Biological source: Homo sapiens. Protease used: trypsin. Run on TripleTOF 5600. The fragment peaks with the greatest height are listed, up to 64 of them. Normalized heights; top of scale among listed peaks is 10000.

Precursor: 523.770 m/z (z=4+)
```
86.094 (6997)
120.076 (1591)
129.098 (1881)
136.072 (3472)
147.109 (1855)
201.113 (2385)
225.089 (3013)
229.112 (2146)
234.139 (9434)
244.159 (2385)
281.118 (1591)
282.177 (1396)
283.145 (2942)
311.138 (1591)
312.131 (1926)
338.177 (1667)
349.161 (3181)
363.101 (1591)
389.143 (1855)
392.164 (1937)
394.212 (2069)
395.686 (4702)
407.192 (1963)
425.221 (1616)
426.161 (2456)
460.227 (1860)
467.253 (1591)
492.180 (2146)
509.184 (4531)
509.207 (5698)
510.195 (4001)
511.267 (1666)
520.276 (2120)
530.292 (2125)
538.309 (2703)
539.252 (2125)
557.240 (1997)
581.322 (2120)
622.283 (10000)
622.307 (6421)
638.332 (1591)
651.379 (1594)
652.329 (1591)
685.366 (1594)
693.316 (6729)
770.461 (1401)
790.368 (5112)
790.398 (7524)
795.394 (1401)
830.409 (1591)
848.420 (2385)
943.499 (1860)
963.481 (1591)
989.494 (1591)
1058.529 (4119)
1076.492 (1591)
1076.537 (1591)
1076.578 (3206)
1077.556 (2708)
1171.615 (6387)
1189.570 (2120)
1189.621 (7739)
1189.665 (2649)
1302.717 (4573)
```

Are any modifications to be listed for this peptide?
Reportable modification: yes; carbamidomethylation on C15.

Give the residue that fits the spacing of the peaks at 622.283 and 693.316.
Difference 71.033, in line with alanine (A) (residue mass 71.037).

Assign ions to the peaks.
y1 +K (147.109), y2 +S (234.139), y4 +C[+57.0215]D (509.207), y5 +L (622.283), y6 +A (693.316), y7 +P (790.368), y7²⁺ (395.686), b4 (539.252), b5 +L (652.329), b8 +LSH (989.494), b9 +S (1076.537), b10 +L (1189.621), b11 +L (1302.717), y4-NH3 (492.180), b9-H2O (1058.529), b10-H2O (1171.615), internal-LPA (282.177), internal-SHS (312.131), internal-LSH (338.177), internal-DYF (426.161), immonium L/I (86.094)

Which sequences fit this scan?
LDYFLLSHSLLPALC[+57.0215]DSK
Confidence in the match: almost certain, 99%

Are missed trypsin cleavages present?
Zero.

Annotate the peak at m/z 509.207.
m/z 509.207 = y4; the last 4 residues (CDSK), charge 1+.

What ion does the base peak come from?
What appears at m/z 622.283 is y5, namely the last 5 residues (LCDSK), charge 1+.